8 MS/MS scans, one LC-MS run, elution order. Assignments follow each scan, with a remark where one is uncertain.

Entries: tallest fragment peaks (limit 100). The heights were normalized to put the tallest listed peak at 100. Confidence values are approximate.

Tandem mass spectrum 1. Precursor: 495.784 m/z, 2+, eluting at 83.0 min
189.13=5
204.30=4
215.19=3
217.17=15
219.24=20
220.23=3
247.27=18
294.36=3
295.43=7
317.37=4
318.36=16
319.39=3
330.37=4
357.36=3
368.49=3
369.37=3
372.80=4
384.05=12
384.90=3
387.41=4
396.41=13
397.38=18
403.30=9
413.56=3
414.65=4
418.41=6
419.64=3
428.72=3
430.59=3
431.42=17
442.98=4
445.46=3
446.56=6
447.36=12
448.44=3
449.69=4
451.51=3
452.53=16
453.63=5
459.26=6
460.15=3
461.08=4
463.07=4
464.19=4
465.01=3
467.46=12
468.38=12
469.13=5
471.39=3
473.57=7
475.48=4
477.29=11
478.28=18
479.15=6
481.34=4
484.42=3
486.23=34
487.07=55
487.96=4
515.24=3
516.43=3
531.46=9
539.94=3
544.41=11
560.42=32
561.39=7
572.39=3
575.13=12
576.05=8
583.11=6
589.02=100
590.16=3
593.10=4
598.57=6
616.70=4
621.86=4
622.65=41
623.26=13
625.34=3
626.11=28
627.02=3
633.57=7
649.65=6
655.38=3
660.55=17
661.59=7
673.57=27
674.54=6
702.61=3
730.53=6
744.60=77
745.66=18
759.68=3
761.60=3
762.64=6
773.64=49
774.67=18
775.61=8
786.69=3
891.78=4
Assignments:
219.24 → a2
247.27 → b2
318.36 → b3
431.42 → b4
447.36 → y3
448.44 → y3+i
487.07 → prec-H2O(2+)
544.41 → b5
560.42 → y4
561.39 → y4+i
673.57 → y5
674.54 → y5+i
730.53 → b6
744.60 → y6
745.66 → y6+i
Proposed sequence: VFAILE(cam)NK [favoured]

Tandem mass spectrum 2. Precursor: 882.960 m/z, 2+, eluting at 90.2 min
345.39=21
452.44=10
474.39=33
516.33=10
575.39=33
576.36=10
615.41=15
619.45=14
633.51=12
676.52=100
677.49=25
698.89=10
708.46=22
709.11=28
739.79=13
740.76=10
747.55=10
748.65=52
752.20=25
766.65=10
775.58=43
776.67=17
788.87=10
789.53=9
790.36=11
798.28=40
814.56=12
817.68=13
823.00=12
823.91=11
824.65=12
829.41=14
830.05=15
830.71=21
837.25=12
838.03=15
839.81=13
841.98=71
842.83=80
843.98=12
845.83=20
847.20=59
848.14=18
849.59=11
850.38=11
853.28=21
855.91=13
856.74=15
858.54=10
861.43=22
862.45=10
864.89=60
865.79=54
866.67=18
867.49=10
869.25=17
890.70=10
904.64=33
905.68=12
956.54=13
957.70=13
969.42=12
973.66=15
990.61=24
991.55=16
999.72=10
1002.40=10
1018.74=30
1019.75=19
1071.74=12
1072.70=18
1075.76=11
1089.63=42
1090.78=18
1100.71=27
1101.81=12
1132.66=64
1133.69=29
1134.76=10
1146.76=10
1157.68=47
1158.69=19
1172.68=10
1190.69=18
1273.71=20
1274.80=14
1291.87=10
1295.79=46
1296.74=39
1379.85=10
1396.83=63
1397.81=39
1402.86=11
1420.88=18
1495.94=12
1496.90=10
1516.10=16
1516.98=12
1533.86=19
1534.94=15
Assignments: no ion series assigned
Proposed sequence: unidentified

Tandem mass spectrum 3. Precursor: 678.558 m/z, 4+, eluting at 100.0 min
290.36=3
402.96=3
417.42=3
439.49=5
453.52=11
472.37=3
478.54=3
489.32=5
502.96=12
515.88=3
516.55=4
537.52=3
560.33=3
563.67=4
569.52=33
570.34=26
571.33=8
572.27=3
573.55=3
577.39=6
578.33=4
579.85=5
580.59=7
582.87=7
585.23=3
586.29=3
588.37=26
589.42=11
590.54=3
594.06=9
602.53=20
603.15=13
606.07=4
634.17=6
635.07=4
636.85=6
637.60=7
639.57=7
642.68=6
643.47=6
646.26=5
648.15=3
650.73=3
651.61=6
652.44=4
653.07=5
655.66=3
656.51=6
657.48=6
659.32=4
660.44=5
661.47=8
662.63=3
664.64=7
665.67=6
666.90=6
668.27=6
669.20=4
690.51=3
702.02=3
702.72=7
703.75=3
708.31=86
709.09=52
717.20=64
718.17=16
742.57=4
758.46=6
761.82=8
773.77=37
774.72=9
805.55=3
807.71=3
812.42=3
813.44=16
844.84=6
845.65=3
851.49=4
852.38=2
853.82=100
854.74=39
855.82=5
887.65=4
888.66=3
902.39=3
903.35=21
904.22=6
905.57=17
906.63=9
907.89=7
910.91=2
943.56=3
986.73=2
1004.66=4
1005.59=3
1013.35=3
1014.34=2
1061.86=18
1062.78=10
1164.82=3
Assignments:
453.52 → b8(2+)
489.32 → b4
502.96 → y8(2+) or b9(2+)
588.37 → b5
589.42 → b5+i
717.20 → y12(2+)
742.57 → b7
773.77 → y13(2+)
813.44 → y21(3+)
853.82 → y14(2+) or b15(2+)
903.35 → y15(2+)
905.57 → b8
906.63 → b8+i
1061.86 → y18(2+) or y9
Proposed sequence: C(cam)LNTVPGYVC(cam)LC(cam)N(deam)PGFHYDASHK via the M+1 peak [uncertain] or C(cam)LNTVPGYVC(cam)LC(cam)NPGFHYDASHK via the M+2 peak [outside chance]

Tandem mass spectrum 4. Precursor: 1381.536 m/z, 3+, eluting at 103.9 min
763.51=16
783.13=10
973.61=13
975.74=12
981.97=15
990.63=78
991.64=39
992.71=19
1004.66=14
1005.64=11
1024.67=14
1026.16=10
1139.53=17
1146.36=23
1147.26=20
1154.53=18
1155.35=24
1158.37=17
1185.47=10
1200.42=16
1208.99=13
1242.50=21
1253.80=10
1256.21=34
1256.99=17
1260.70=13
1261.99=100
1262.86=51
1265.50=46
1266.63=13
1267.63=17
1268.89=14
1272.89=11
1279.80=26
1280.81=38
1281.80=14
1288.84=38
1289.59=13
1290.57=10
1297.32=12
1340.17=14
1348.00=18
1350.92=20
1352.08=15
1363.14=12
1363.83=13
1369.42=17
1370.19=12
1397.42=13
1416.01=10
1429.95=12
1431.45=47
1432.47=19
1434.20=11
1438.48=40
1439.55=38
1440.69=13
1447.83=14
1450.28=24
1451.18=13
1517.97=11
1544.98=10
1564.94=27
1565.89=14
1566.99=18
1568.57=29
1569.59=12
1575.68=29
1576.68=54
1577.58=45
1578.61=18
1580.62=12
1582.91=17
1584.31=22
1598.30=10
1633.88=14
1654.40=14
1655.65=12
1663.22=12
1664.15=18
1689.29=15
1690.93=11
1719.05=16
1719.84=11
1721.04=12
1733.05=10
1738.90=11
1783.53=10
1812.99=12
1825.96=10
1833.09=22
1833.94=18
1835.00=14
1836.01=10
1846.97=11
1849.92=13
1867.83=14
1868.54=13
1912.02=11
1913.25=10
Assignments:
763.51 → y7
783.13 → b13(2+) or y14(2+)
990.63 → y9
991.64 → y9+i
1261.99 → y22(2+)
1265.50 → y11
1266.63 → y11+i
1564.94 → y14 or b13
1690.93 → b29(2+)
1783.53 → b31(2+) or y31-H2O(2+)
1849.92 → b16
Proposed sequence: C(cam)VDGQC(cam)IC(cam)HEGFTGLDC(cam)GQHSC(cam)PSDC(cam)N(deam)NLGQC(cam)VSGR [favoured] or C(cam)VDGQC(cam)IC(cam)HEGFTGLDC(cam)GQHSC(cam)PSDC(cam)NN(deam)LGQC(cam)VSGR [outside chance]

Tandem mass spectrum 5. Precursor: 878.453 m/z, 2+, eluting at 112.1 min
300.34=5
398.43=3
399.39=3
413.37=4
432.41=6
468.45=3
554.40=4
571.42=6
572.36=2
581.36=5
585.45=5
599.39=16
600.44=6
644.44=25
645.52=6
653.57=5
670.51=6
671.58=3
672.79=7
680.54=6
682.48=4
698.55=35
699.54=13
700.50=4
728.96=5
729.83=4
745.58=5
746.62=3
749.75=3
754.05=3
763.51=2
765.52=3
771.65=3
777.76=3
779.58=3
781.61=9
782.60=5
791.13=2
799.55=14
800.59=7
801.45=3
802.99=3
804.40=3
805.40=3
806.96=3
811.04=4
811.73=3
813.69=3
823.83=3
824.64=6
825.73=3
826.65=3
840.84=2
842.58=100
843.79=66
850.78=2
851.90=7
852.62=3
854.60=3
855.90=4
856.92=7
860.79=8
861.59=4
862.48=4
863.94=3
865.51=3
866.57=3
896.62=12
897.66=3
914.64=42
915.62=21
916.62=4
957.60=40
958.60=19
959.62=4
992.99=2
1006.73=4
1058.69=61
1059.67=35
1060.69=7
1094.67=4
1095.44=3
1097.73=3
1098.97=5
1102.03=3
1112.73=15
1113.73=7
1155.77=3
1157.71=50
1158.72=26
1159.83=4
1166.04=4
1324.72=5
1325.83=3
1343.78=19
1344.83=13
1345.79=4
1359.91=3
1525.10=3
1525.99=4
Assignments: no ion series assigned
Proposed sequence: unassigned

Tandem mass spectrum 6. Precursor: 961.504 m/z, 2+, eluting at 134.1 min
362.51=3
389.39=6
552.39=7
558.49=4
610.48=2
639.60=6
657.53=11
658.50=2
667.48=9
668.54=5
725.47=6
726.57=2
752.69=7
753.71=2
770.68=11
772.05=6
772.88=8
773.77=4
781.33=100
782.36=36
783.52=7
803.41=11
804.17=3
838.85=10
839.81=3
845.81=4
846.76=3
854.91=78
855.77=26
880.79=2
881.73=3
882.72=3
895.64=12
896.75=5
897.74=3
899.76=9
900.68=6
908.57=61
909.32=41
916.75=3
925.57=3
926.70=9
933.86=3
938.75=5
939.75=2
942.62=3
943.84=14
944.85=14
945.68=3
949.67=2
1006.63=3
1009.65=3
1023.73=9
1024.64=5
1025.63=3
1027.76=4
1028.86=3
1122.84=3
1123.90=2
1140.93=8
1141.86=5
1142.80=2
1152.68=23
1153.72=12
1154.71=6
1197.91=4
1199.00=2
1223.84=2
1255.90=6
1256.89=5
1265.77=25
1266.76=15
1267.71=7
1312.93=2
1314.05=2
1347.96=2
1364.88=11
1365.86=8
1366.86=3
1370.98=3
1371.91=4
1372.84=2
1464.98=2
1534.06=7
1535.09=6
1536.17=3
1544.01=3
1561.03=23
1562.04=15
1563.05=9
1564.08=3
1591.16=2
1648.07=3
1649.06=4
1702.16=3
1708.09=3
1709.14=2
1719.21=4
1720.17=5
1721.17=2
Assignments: no ion series assigned
Proposed sequence: no peptide assigned

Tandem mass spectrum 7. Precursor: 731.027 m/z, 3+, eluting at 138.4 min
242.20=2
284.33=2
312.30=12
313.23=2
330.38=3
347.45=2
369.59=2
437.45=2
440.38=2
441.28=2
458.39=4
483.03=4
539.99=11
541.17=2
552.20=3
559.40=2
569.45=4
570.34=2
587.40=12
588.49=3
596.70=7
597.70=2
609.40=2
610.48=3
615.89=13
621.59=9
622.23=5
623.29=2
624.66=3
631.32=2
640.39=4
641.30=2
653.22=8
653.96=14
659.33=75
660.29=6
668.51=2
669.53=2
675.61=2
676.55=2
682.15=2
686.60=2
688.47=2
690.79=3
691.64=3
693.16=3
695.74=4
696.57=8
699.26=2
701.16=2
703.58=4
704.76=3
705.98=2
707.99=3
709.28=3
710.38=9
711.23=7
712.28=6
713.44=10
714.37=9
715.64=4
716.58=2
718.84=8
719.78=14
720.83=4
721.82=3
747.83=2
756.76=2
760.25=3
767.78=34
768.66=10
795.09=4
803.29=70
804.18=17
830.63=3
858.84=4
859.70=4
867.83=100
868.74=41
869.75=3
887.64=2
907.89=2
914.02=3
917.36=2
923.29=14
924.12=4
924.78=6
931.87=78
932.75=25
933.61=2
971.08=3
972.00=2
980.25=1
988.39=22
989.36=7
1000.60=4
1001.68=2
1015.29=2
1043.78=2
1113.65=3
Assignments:
312.30 → b3-H2O
539.99 → y8(2+)
587.40 → b5 or y9-H2O(2+)
621.59 → y15(3+)
653.22 → y10(2+) or y16-H2O(3+)
659.33 → y16(3+)
710.38 → y11(2+)
767.78 → y12(2+)
803.29 → y13(2+)
867.83 → y14(2+)
923.29 → b16(2+)
931.87 → y15(2+)
988.39 → y16(2+)
1113.65 → b10
Proposed sequence: DTLQEANDILNNLKDFD(cam)R [outside chance] or DTLQEANDILNNLKD(cam)FDR [outside chance] or DTLQEANDILNNLK(cam)DFDR [outside chance]

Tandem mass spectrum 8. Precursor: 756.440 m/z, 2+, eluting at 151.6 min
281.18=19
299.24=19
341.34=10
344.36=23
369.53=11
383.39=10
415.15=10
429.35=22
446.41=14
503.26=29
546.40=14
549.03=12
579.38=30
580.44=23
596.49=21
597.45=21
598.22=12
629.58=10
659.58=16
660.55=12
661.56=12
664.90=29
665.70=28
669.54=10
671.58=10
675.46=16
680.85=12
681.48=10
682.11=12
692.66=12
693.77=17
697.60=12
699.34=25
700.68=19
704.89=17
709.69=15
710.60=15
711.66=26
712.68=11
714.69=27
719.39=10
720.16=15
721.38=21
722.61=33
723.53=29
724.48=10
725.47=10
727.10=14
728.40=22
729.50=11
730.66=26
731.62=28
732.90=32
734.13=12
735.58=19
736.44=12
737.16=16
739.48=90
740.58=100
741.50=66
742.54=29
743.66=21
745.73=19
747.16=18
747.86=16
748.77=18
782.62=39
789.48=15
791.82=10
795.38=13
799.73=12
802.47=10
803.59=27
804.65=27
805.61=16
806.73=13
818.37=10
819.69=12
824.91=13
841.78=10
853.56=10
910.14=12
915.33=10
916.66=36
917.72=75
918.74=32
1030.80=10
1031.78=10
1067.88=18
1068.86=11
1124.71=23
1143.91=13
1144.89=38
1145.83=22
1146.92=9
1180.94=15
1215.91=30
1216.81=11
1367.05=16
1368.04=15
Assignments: no ion series assigned
Proposed sequence: no peptide assigned

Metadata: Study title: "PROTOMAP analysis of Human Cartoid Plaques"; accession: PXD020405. Species: Homo sapiens. Recorded for this sample: material: carotid atherosclerotic plaque tissue; clinical group: carotid atherosclerosis; method: SDS-PAGE in-gel tryptic digest, label-free LC-MS/MS; fraction: gel band 1. Digested with trypsin. Dissociation method: CID. MS2 resolution: low (0.5 m/z tolerance).